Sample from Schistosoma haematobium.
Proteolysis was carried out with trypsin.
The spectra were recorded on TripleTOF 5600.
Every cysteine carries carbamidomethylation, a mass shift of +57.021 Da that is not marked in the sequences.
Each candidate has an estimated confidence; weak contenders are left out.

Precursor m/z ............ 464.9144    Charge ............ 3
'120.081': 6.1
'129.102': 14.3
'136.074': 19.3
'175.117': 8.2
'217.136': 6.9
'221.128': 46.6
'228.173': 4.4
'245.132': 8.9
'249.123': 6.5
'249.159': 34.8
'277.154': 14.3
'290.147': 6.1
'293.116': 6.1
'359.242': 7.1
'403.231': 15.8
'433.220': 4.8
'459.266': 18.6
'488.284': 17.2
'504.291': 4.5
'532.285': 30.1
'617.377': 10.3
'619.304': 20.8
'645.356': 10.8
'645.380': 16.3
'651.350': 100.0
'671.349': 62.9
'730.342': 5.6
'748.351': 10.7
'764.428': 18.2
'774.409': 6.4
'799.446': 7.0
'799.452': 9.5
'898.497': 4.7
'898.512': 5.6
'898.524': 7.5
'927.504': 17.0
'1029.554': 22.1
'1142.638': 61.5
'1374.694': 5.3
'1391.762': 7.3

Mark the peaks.
Imm-F (120.08); y1 (175.12); y2 (290.15); y3 (403.23); b3 (433.22); a4 (504.29); b4 (532.29); a5 (617.38); y5 (619.30); b5 (645.38); y6-18 (730.34); y6 (748.35); b6 (774.41)

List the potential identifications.
FREVLESELDR [highly likely, 90%]

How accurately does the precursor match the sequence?
theoretical_mz=464.9088; error=+12.1 ppm.

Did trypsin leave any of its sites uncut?
The number of missed sites is 1: after R2.

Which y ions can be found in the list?
y1, y2, y3, y5 and y6.